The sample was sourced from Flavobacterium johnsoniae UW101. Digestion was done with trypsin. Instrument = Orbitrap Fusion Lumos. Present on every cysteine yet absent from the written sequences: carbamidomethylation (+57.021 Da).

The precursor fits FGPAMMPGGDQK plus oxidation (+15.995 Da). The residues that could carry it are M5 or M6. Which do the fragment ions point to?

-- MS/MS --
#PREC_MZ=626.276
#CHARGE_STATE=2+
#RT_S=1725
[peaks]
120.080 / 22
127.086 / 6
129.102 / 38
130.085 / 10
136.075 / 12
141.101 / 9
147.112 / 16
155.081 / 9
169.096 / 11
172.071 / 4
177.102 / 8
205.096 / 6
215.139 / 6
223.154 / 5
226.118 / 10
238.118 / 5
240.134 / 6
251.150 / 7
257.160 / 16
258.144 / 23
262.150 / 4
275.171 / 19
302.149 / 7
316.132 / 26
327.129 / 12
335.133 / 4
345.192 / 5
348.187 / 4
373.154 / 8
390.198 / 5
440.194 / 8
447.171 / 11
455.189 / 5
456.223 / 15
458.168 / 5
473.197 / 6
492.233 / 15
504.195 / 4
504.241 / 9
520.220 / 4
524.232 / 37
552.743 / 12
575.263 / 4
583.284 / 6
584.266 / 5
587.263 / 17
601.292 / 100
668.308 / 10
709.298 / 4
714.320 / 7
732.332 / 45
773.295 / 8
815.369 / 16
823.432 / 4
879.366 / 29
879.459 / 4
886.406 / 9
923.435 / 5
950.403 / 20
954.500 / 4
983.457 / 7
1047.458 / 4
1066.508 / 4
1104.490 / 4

Judged by b_5 at 520.220 and y_7 at 732.332, the fit is to M5 and not to M6. The answer is M5, corresponding to FGPAM[Oxidation]MPGGDQK.

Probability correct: 0.99
Explained peaks: y_6 (601.292), y_7 (732.332), y_1-H2O (129.102), y_10(2+) (524.232), y_8 (879.366), internal PAM[Oxidation] (316.132), y_2-NH3 (258.144), Imm-F (120.080), y_9 (950.403), y_2 (275.171), b_6-CH4SO (587.263), y_8-CH4SO (815.369), y_2-H2O (257.160), y_1 (147.112), y_10-CH4SO(2+) (492.233), b_5-CH4SO (456.223), internal PGGD (327.129), y_11(2+) (552.743), internal PAM[Oxidation]M (447.171), internal PA (169.096), y_1-NH3 (130.085), internal GPA (226.118), internal GP (155.081), y_9-CH4SO (886.406), internal PA-CO (141.101), y_5 (504.241), internal GPAM[Oxidation] (373.154), a_2 (177.102), b_3 (302.149), y_10-CH4SO (983.457), y_7-H2O (714.320), internal GP-CO (127.086), b_2 (205.096), y_6-H2O (583.284), y_6-NH3 (584.266), internal PGGDQ (455.189), y_3 (390.198), y_10 (1047.458), b_5 (520.220)
Apparently also in the isolation window: GNYILHIGGEPSYKNSK [z=3] - b_2 (172.071), b_3 (335.133), y_3 (348.187), y_7 (823.432), y_10 (1066.508)